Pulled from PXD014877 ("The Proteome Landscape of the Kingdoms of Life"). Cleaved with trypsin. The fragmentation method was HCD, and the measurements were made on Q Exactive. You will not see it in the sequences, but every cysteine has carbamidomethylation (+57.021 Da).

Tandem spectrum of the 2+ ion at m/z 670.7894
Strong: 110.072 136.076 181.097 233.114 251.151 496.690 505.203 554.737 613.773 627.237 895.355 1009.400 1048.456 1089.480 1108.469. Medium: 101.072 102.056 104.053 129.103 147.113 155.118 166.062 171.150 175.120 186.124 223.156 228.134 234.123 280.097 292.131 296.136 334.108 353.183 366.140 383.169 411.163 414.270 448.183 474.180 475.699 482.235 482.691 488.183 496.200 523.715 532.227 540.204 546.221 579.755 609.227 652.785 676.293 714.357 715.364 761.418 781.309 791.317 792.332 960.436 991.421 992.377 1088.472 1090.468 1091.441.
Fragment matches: 233.114 -> y2; 296.136 -> b3; 411.163 -> b4; 540.204 -> b5; 627.237 -> b6; 781.309 -> b8; 895.355 -> b9; 448.183 -> b9^2; 1009.400 -> b10; 505.203 -> b10^2; 1108.469 -> b11; 554.737 -> b11^2; 609.227 -> b6-H2O; 992.377 -> b10-NH3; 496.200 -> b10-H2O^2; 496.690 -> b10-NH3^2; 1091.441 -> b11-NH3; 546.221 -> b11-NH3^2; 383.169 -> a4; 482.235 -> internal-PGNNV; 102.056 -> E immonium; 110.072 -> H immonium
ID: SAHDESPGNNVVD [0.99]
Elemental formula: C53H81N17O24; Calculated monoisotopic mass: 1339.5640 Da; Mass error: +0.2 ppm; Cleavages seen: 8 of 12